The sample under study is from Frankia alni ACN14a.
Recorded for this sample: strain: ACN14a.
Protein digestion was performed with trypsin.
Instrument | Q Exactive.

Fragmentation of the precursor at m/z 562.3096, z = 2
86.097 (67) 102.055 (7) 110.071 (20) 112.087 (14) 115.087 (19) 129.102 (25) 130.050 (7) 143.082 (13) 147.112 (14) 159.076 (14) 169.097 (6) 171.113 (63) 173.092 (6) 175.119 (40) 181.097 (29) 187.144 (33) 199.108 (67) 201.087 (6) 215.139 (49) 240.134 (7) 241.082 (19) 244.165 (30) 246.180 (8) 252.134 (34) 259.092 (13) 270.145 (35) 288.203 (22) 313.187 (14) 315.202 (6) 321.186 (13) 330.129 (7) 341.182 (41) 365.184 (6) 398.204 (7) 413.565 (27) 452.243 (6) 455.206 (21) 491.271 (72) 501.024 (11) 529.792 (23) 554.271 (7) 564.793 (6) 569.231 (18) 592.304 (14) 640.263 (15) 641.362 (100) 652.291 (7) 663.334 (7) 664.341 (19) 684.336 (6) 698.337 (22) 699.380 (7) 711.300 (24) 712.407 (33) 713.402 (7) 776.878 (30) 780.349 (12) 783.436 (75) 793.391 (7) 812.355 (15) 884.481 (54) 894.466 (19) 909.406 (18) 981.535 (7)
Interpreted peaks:
  115.09 a2
  129.10 y1-H2O
  143.08 b2
  147.11 y1
  240.13 b3
  244.17 y2
  252.13 internal APT-H2O
  270.15 internal APT
  313.19 a4
  315.20 y3
  321.19 y7++
  341.18 b4
  398.20 internal PAASA
  491.27 y11++
  641.36 y7
  783.44 y9
  884.48 y10
  981.54 y11
Top candidate: AAPTAAPAASAPK
Certainty: 0.99
Monoisotopic mass: 1122.6033 Da
Share of listed intensity explained: 39%
Cleavages seen: 7 of 12
Protein match: Dihydrolipoamide acetyltransferase component of pyruvate dehydrogenase complex (sucB, Q0RFF3)
Location: 238-250
Organism: Frankia alni
Residues whose order the peaks leave open: P7-S10